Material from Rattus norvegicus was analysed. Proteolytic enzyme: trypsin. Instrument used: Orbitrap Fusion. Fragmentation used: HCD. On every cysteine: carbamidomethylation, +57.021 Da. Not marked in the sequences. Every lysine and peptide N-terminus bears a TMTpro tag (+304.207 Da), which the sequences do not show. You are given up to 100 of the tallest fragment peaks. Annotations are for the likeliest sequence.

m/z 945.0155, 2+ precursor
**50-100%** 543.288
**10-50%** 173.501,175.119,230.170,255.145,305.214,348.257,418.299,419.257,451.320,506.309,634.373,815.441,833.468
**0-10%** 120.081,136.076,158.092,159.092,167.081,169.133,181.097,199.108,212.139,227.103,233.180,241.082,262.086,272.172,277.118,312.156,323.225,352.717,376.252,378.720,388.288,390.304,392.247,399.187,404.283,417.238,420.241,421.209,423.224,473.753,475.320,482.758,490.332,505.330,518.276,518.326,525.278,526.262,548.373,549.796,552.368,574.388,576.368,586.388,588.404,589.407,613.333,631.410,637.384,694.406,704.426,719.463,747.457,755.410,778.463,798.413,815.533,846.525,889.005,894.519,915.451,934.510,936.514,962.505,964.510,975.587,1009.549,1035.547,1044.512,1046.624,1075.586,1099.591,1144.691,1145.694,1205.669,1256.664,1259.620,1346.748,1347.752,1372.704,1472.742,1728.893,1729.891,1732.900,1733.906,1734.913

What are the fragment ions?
{"175.12": "y1 +R", "272.17": "y2 +P", "543.29": "y5 +PSS", "915.45": "y9", "418.30": "b1 +L", "505.33": "b2 +S", "634.37": "b3 +E", "747.46": "b4 +L", "846.53": "b5 +V", "1144.69": "b8 +QAV", "1346.75": "b10 +SD", "158.09": "y1-NH3", "255.15": "y2-NH3", "525.28": "y5-H2O", "526.26": "y5-NH3", "390.30": "a1", "719.46": "a4", "399.19": "internal VSDP", "305.21": "intact tag", "1145.69": "b8 isotope"}

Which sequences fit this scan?
1) LSELVQAVSDPSSPR | 0.99
Apparently also in the isolation window: NVLCGNIPPDLFAR, charge 2, m/z 945.51; its peaks: y4 506.31, b2 518.33, b3 631.41, y7 815.44, b6 962.51, b7 1075.59, y10 1099.59, y11 1259.62, y12 1372.70